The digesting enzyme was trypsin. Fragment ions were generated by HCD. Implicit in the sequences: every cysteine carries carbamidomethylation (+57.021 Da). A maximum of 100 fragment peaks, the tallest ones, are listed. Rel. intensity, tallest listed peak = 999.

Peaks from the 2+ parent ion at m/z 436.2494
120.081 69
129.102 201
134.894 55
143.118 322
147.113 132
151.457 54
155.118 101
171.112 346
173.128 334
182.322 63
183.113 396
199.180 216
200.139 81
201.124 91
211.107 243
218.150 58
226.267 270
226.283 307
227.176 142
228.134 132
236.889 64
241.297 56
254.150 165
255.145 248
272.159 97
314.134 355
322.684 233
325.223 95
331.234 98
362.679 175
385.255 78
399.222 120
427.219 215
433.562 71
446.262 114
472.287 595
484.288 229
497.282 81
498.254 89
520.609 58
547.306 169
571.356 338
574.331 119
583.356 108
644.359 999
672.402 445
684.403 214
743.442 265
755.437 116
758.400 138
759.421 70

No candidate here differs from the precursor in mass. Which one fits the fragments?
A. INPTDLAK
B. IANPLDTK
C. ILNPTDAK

(A)

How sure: 0.99
Peaks accounted for: 129.102 y1-18, 147.113 y1, 200.139 a2, 201.124 y2-17, 211.107 b2-17, 218.150 y2, 228.134 b2, 314.134 internal PTD, 322.684 y6^2+, 331.234 y3, 427.219 internal PTDL, 446.262 y4, 498.254 internal PTDLA, 547.306 y5, 644.359 y6, 758.400 y7